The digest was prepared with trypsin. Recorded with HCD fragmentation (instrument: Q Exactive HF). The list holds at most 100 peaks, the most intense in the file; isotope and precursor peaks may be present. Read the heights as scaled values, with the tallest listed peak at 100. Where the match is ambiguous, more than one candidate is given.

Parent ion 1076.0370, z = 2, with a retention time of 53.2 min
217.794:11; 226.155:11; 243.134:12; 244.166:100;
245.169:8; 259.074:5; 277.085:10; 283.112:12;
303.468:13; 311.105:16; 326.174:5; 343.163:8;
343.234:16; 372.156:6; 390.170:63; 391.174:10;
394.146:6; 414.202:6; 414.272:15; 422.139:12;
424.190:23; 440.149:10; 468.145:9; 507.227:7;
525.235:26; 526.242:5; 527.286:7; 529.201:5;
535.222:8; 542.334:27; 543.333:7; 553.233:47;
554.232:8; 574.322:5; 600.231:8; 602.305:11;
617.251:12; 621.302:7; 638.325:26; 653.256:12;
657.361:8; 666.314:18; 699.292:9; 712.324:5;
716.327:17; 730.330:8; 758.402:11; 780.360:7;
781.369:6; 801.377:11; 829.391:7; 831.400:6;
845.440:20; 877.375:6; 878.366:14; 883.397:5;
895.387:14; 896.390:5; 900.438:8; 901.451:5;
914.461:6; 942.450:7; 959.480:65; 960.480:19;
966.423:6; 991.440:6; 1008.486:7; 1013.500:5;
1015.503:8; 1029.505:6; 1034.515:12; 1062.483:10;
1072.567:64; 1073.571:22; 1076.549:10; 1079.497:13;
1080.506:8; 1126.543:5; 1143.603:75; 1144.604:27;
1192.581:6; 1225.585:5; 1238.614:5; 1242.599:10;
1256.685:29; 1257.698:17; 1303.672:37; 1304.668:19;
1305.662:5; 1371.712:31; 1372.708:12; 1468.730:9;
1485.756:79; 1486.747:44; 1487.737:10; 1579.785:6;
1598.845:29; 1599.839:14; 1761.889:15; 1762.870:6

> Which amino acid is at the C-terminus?
It is lysine (K).

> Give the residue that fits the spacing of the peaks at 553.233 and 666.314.
The step is 113.081; leucine or isoleucine (L/I) has residue mass 113.084 and matches it.

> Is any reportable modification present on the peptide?
Yes. Present: oxidation on M3.

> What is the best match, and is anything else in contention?
1) LEM(+15.99)YINDLAINSTDGAAVPK (prob. 0.99)

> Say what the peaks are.
244.166	y2
1485.756	y15
1143.603	y12
959.480	y10
1072.567	y11
390.170	b3
553.233	b4
1486.747	y15 M+1
1371.712	y14
1598.845	y16
1256.685	y13
542.334	y6
1144.604	y12 M+1
638.325	a5
525.235	a4
424.190	int(M(+15.99)YI)
1073.571	y11 M+1
845.440	y9
960.480	y10 M+1
666.314	b5
1257.698	y13 M+1
343.234	y3
311.105	int(M(+15.99)Y)
414.272	y4
1761.889	y17
878.366	b7-NH3
1599.839	y16 M+1
895.387	b7
1079.497	b9
1372.708	y14 M+1
283.112	int(M(+15.99)Y-CO)
243.134	b2
422.139	int(EM(+15.99)Y-H2O)
226.155	y2-H2O
758.402	y8
277.085	int(EM(+15.99))
440.149	int(EM(+15.99)Y)
391.174	b3 M+1
1062.483	b9-NH3
1468.730	y15-NH3
554.232	b4 M+1
245.169	y2 M+1
343.163	int(IND)
535.222	b4-H2O
1080.506	b9 M+1
657.361	y7
780.360	b6
543.333	y6 M+1
942.450	y10-NH3
372.156	b3-H2O
1192.581	b10
991.440	b8-NH3
877.375	b7-H2O
414.202	int(NDLA)
781.369	b6 M+1
326.174	b3-CH4SO
526.242	a4 M+1
259.074	int(EM(+15.99)-H2O)
896.390	b7 M+1

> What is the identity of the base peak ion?
m/z 244.166 is assigned as y2, that is, the last 2 residues (PK), charge 1+.

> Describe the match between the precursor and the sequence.
Using the theoretical m/z of 1076.0355, one obtains an error of +1.4 ppm.